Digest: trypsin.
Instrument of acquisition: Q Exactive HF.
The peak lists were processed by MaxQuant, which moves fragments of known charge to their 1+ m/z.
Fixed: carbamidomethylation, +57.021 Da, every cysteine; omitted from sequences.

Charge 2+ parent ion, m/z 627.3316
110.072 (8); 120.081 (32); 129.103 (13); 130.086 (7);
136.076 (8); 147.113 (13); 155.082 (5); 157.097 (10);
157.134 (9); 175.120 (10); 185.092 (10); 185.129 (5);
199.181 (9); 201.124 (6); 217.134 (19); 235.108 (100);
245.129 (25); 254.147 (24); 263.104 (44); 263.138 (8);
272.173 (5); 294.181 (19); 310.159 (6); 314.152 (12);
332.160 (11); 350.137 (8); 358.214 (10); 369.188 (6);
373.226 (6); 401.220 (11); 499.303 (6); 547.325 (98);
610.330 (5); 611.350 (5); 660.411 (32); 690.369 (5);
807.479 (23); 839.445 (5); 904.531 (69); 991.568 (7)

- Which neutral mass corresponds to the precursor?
  Take the m/z, subtract 1.00728, multiply what remains by 2, and you get 1252.649 Da.

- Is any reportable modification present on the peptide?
  None to report.

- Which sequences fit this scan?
  DFSPFLPGVFK (99%)

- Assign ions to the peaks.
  [(147.113, "y1 +K"), (294.181, "y2 +F"), (547.325, "y5 +PGV"), (660.411, "y6 +L"), (807.479, "y7 +F"), (904.531, "y8 +P"), (991.568, "y9 +S"), (263.104, "b2 +DF"), (350.137, "b3 +S"), (129.103, "y1-H2O"), (130.086, "y1-NH3"), (235.108, "a2"), (155.082, "PG internal"), (157.097, "GV internal"), (185.092, "SP internal"), (217.134, "PF-CO internal"), (245.129, "PF internal"), (314.152, "FSP-H2O internal"), (332.160, "FSP internal"), (358.214, "PFL internal"), (401.220, "PGVF internal"), (120.081, "immonium F")]

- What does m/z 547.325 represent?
  Identity of m/z 547.325: y5 - the last 5 residues (PGVFK), charge 1+.

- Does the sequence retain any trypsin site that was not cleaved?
  The peptide contains none.